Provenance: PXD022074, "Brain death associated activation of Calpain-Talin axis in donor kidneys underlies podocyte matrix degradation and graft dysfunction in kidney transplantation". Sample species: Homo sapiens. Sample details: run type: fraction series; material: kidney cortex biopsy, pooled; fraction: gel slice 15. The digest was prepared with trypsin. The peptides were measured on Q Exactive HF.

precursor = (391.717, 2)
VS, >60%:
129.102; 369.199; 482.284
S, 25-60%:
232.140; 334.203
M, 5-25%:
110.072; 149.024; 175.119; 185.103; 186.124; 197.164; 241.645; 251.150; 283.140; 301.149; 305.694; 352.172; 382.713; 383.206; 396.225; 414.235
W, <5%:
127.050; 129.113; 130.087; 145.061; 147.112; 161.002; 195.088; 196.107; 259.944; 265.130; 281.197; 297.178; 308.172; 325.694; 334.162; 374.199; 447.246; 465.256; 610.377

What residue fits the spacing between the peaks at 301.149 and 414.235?
The interval measures 113.086 and matches leucine or isoleucine (L/I), residue mass 113.084.

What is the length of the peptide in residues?
Peptide length = 7 residues.

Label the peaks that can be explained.
110.07: imm H; 129.11: imm R; 145.06: a(2); 175.12: y(1); 195.09: int GH; 241.65: y(4)++; 283.14: b(3)-H2O; 297.18: y(5)-NH3++; 301.15: b(3); 305.69: y(5)++; 308.17: int LGH; 352.17: y(3)-NH3; 369.20: y(3); 382.71: precursor-H2O++; 383.21: precursor-NH3++; 396.23: b(4)-H2O; 414.24: b(4); 465.26: y(4)-NH3; 482.28: y(4); 610.38: y(5)

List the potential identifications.
GDKLGHR
P(correct): 0.98
Other contenders: none